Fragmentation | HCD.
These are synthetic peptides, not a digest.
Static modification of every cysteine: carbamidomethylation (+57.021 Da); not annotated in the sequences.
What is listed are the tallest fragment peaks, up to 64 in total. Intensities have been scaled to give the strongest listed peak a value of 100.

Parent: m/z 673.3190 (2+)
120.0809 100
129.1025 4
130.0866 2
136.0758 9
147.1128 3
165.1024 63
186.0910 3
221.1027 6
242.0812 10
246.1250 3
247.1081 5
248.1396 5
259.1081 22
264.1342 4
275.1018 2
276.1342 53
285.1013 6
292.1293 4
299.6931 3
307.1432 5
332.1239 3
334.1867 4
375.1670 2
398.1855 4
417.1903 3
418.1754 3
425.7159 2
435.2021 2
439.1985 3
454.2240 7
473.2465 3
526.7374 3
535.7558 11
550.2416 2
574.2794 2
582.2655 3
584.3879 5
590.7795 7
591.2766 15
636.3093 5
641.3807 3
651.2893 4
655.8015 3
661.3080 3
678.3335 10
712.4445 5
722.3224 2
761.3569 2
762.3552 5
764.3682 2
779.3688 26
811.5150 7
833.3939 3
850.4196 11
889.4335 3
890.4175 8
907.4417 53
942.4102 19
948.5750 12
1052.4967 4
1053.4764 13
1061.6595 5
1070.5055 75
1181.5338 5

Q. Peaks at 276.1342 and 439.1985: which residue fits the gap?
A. For a gap of 163.0643, the match is tyrosine (Y), with residue mass 163.0633.

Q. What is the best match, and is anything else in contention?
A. FQYGATSRQCK [99%]

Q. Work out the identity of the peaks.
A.
m/z 147.11: y(1)
m/z 307.14: y(2)
m/z 435.20: y(3)
m/z 678.33: y(5)
m/z 850.42: y(7)
m/z 425.72: y(7)^2
m/z 907.44: y(8)
m/z 454.22: y(8)^2
m/z 1070.51: y(9)
m/z 535.76: y(9)^2
m/z 276.13: b(2)
m/z 439.20: b(3)
m/z 129.10: y(1)-H2O
m/z 130.09: y(1)-NH3
m/z 417.19: y(3)-H2O
m/z 418.18: y(3)-NH3
m/z 574.28: y(4)-NH3
m/z 661.31: y(5)-NH3
m/z 762.36: y(6)-NH3
m/z 833.39: y(7)-NH3
m/z 889.43: y(8)-H2O
m/z 890.42: y(8)-NH3
m/z 1052.50: y(9)-H2O
m/z 1053.48: y(9)-NH3
m/z 590.78: y(10)-H2O^2
m/z 591.28: y(10)-NH3^2
m/z 259.11: b(2)-NH3
m/z 248.14: a(2)
m/z 264.13: int. QY-CO
m/z 292.13: int. QY
m/z 473.25: int. TSRQ
m/z 120.08: imm(F)
m/z 136.08: imm(Y)

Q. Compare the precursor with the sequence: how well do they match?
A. That is an error of -0.8 ppm, since the calculated m/z is 673.3195.

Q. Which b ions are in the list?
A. b2 and b3.